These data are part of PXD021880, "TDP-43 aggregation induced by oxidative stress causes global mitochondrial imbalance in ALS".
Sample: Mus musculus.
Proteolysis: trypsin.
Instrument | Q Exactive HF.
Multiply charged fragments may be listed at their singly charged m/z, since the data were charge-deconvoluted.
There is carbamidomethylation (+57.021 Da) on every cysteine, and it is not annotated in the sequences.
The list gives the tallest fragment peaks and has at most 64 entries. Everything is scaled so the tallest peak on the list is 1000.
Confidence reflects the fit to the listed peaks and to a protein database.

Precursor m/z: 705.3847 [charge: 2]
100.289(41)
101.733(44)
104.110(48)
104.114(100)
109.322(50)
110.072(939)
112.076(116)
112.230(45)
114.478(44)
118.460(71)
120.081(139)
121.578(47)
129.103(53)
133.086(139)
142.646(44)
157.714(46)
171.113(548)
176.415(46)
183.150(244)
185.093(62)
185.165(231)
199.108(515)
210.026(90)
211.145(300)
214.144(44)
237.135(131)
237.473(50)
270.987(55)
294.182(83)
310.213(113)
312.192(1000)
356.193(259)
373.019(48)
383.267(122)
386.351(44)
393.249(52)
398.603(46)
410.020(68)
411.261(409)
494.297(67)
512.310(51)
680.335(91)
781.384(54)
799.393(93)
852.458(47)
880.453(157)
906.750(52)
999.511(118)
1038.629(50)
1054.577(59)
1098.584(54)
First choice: TPLVTVSDLQHVT, probability 0.99
PTMs: none | Molecular formula: C62H104N16O21 | Calculated monoisotopic mass: 1408.7562 Da | Error: -1.0 ppm | Share of listed intensity explained: 72% | Cleavages seen: 6 of 12 | From protein: Proline-rich protein 11 (Prr11, Q8BHE0) | Organism: Mus musculus | Precursor neutral mass: 1408.755 Da | Termini: one end was not made by the enzyme | Order not fixed by the main ion series: T1-P2, S7-Q10, H11-T13
Interpreted peaks:
imm H: 110.072
a2: 171.113
int(PL-28): 183.150
b2: 199.108
int(PL): 211.145
int(HV): 237.135
b3-18: 294.182
int(PLV): 310.213
b3: 312.192
y3: 356.193
a4: 383.267
b4-18: 393.249
b4: 411.261
b5-18: 494.297
b5: 512.310
y7-18: 781.384
y7: 799.393
y8-18: 880.453
y9: 999.511
b10: 1054.577
y10: 1098.584